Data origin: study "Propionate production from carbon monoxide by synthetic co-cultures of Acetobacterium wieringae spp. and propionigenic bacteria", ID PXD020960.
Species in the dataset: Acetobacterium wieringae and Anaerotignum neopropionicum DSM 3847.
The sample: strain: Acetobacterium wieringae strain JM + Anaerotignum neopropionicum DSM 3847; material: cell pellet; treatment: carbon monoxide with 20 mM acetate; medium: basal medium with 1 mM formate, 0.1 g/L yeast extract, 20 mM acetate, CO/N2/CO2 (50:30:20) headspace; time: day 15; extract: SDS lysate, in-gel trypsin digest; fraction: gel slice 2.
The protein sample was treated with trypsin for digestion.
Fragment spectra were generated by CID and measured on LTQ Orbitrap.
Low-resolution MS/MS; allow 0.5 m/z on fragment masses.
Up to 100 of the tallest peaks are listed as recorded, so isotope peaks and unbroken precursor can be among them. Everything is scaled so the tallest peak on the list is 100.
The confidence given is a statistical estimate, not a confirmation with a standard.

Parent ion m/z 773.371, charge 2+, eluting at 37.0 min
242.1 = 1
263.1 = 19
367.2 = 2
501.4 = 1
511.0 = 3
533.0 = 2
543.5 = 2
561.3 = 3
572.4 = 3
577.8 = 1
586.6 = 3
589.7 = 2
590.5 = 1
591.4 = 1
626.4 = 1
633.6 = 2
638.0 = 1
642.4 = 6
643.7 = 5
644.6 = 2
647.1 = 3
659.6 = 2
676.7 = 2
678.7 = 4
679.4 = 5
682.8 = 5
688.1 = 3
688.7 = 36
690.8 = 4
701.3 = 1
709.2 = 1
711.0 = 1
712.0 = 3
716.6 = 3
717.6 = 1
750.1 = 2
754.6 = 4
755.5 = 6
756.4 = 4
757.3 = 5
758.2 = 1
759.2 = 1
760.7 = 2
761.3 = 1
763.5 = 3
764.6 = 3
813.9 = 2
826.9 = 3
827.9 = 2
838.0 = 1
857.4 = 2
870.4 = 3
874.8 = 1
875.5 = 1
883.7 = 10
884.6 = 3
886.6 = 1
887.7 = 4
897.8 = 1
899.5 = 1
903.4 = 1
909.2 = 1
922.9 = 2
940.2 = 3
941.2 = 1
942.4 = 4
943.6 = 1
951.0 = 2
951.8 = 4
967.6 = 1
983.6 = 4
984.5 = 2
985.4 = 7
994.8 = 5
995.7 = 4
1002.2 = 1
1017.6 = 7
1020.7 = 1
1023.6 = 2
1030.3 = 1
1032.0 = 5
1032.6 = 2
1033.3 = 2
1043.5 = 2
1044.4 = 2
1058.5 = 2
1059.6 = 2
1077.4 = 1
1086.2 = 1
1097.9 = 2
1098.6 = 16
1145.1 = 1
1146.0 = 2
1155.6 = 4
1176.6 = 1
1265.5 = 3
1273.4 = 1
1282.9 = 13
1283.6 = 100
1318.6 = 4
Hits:
1. VQYGGHDLDLGQPF (0.99)
PTMs: none; Formula: C70H100N18O22; Share of listed intensity explained: 38%; Protein's organism: Anaerotignum neopropionicum; Precursor neutral mass: 1544.727 Da; Order not fixed by the main ion series: V1-Q2, Y3-D7, L10-Q12, P13-F14
Ions assigned: 263.1: y2, 561.3: y5, 1318.6: y12, 757.3: b7, 870.4: b8, 985.4: b9, 1283.6: b12, 1265.5: b12-H2O, 1098.6: y10 or b10, 758.2: b7 iso1